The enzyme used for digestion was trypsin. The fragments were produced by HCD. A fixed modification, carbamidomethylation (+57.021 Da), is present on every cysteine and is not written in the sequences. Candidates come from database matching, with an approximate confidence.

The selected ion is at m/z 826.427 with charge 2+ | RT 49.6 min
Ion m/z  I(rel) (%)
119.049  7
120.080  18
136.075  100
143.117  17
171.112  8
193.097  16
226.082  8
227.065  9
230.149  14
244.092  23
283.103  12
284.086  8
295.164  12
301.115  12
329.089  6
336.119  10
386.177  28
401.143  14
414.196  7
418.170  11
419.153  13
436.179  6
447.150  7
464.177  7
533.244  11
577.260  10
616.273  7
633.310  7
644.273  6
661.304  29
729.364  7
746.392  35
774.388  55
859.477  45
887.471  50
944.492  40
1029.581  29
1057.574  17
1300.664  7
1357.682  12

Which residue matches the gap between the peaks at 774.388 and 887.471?
Difference 113.083, in line with leucine or isoleucine (L/I) (residue mass 113.084).

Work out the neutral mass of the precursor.
Subtract 1.00728 from the m/z and multiply the result by 2: 1650.839 Da.

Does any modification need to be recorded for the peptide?
No modifications to list.

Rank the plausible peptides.
  RNDFQLIGIQDGYL: firm

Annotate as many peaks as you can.
- imm Y, 136.075
- b6, 774.388
- b7, 887.471
- a7, 859.477
- b8, 944.492
- a6, 746.392
- a9, 1029.581
- b5, 661.304
- b3, 386.177
- internal QD, 244.092
- imm F, 120.080
- b9, 1057.574
- internal IG-CO, 143.117
- internal QDG, 301.115
- b12, 1357.682
- y2, 295.164
- b4, 533.244
- internal DGY, 336.119
- y5-H2O, 577.260
- internal IG, 171.112
- a5, 633.310
- internal QDGY, 464.177
- b11, 1300.664
- internal GIQD, 414.196
- b5-NH3, 644.273

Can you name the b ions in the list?
b3, b4, b5, b6, b7, b8, b9, b11 and b12.